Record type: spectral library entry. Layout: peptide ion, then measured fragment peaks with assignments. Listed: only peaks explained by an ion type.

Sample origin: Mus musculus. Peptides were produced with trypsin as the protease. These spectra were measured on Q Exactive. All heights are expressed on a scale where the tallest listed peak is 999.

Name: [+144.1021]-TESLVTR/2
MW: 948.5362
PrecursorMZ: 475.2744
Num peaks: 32
112.087 62 imm R-NH3
145.108 207 cleaved tag
157.108 40 y1-H2O
158.093 259 y1-NH3
173.129 69 internal SL-CO
175.119 999 y1
201.124 175 internal SL
218.162 378 a1
246.157 243 b1
259.140 425 y2-NH3
276.167 156 y2
300.192 49 internal SLV
312.155 101 internal ESL-H2O
330.166 79 internal ESL
347.205 71 a2
358.208 170 y3-NH3
375.200 149 b2
375.235 138 y3
401.239 44 internal SLVT
434.237 58 a3
444.222 276 b3-H2O
462.232 515 b3
466.270 149 prec-H2O++
488.319 143 y4
547.321 216 a4
557.305 430 b4-H2O
575.313 326 b4
575.352 634 y5
674.385 195 b5
686.384 125 y6-H2O
704.395 778 y6
775.432 41 b6
How sure: 0.99

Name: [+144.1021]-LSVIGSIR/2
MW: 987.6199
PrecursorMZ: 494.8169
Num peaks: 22
145.108 524 cleaved tag
158.092 111 y1-NH3
175.119 568 y1
230.198 100 a1
258.193 108 b1
271.177 100 y2-NH3
288.203 123 y2
345.226 118 b2
415.230 102 y4-NH3
416.299 102 a3
426.283 70 b3-H2O
432.257 168 y4
444.294 213 b3
485.811 55 prec-H2O++
528.313 59 y5-NH3
545.341 267 y5
557.378 77 b4
614.401 93 b5
644.412 146 y6
683.422 97 b6-H2O
701.432 76 b6
731.441 999 y7
How sure: 0.99

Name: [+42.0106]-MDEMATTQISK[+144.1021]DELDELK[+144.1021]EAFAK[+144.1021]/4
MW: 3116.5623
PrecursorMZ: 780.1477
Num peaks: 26
102.055 164 imm E
104.053 317 imm M
120.081 545 imm F
145.109 573 cleaved tag
146.063 314 a1
174.058 510 b1
289.085 745 b2
291.214 999 y1
362.253 707 y2
418.129 427 b3
509.320 313 y3
547.844 219 y7++
549.167 177 b4
580.355 346 y4
603.360 287 y8-H2O++
612.366 308 y8++
669.882 174 y9++
670.381 280 y9++ isotope
685.713 185 y14+++
799.780 169 y17+++
833.461 209 y18+++
848.456 201 y12++
857.139 254 y19+++
981.602 166 y6
984.551 158 y13++
1028.070 242 y14++
How sure: 0.99